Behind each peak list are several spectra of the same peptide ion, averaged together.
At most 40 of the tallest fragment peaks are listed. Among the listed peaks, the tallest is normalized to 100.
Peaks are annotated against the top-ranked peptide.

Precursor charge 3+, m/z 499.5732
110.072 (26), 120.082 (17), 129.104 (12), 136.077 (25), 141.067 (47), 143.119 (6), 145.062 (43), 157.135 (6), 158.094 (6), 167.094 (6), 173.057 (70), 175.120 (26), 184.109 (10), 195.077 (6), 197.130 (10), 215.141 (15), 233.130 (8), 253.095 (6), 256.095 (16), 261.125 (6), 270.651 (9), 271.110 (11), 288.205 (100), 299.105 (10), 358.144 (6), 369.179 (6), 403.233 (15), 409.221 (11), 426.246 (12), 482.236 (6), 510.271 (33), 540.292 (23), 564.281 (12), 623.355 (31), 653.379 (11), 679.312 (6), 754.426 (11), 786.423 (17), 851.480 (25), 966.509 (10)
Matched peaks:
110.07	Imm-H
158.09	y1-17
175.12	y1
270.65	y4^2
288.21	y2
403.23	y3
426.25	y7^2
540.29	y4
564.28	int(PTIHD)
653.38	y5
754.43	y6
851.48	y7
966.51	y8
Candidates, best first:
#1 [+100.0160]-ELGMDPTIHDIR - firm, 99%
Formula: C63H101N17O23S | Intensity explained: 39% | Cleavages seen: 8 of 11 | Protein match: Glycine--tRNA ligase alpha subunit (glyQ, P00960) | Stretches of unproven order: E1-M4

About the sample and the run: Sample from Escherichia coli. Fragmentation method: HCD.